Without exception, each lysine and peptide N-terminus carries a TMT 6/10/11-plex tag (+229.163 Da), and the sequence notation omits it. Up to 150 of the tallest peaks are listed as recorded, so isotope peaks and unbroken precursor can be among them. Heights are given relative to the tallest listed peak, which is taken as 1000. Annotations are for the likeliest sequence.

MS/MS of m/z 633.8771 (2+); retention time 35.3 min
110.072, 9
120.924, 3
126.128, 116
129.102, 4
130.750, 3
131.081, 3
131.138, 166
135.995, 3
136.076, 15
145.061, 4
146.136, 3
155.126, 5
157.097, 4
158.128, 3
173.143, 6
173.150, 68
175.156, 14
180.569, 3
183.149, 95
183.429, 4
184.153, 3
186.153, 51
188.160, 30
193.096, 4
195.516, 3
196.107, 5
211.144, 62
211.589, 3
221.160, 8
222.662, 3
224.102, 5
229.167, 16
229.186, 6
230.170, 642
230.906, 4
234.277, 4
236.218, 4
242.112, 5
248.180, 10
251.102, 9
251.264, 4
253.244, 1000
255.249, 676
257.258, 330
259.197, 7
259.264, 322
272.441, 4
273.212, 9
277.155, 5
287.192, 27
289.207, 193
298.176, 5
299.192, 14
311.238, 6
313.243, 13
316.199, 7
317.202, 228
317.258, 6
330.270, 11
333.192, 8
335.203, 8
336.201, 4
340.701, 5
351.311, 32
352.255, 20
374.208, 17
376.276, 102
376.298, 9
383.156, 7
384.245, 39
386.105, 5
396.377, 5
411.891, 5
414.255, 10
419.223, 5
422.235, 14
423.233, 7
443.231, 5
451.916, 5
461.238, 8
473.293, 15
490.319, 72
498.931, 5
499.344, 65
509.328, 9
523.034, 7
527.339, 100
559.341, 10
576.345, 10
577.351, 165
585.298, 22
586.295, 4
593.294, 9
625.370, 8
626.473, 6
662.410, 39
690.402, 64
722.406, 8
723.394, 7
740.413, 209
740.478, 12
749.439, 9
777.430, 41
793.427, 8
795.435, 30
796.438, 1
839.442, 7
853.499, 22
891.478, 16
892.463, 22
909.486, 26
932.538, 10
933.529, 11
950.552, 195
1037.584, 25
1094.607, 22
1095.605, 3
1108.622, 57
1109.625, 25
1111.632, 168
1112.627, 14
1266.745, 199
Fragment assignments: 230.170 -> cleaved tag | 317.202 -> b1+ | 1266.745 -> parent+ | 950.552 -> y6+ | 289.207 -> a1+ | 131.138 -> reporter ion | 577.351 -> y3+ | 126.128 -> reporter ion | 376.276 -> y1+ | 490.319 -> y2+ | 690.402 -> b4+ | 777.430 -> b5+ | 662.410 -> a4+ | 853.499 -> y5+ | 374.208 -> internal PYL | 891.478 -> b6+ | 473.293 -> y2-NH3+ | 136.076 -> imm. Y | 933.529 -> y6-NH3+ | 559.341 -> y3-H2O+ | 414.255 -> b2+ | 932.538 -> y6-H2O+ | 749.439 -> a5+ | 461.238 -> internal PYLS
Leading candidate: SPYLSNK, probability 0.50; alternatively SPLYSNK, probability 0.50
The order of two neighbouring residues is in doubt.

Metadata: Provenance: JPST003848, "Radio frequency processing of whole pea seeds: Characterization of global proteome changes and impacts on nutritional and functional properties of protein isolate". The biological source of the sample is Lathyrus oleraceus subsp. oleraceus. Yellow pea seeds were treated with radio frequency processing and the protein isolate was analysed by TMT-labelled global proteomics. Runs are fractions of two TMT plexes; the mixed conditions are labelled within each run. Sample conditions: material: seed protein isolate. The protease here was trypsin. The instrument used was Q Exactive.